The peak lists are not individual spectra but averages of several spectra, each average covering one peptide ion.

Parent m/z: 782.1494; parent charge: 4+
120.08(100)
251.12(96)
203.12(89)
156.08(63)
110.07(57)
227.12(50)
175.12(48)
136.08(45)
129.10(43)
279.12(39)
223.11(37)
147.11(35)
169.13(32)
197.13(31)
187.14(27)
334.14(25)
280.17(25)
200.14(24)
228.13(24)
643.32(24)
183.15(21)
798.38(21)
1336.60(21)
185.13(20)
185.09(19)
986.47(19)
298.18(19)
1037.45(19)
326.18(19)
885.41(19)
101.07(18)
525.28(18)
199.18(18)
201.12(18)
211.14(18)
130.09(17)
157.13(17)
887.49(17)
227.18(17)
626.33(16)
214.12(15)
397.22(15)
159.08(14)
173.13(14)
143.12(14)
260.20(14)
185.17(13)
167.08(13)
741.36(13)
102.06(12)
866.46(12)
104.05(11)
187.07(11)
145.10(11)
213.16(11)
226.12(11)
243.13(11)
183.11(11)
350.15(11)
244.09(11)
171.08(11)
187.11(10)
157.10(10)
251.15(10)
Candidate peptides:
* FMAQMLTHIAGDKPVTILTATSGDTGAAVAH: 0.90
Chemical formula: C136H221N37O43S2
Protein's organism: Escherichia coli
Fragment matches: 156.08 = y1 +H, 227.12 = y2 +A, 326.18 = y3 +V, 397.22 = y4 +A, 525.28 = y6 +GA, 626.33 = y7 +T, 741.36 = y8 +D, 798.38 = y9 +G, 885.41 = y10 +S, 986.47 = y11 +T, 279.12 = b2 +FM, 350.15 = b3 +A, 251.12 = a2, 244.09 = AGD internal, 280.17 = PVT-H2O internal, 298.18 = PVT internal, 101.07 = immonium Q, 104.05 = immonium M, 110.07 = immonium H, 120.08 = immonium F

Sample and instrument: The sample is from Escherichia coli. The fragmentation method was HCD.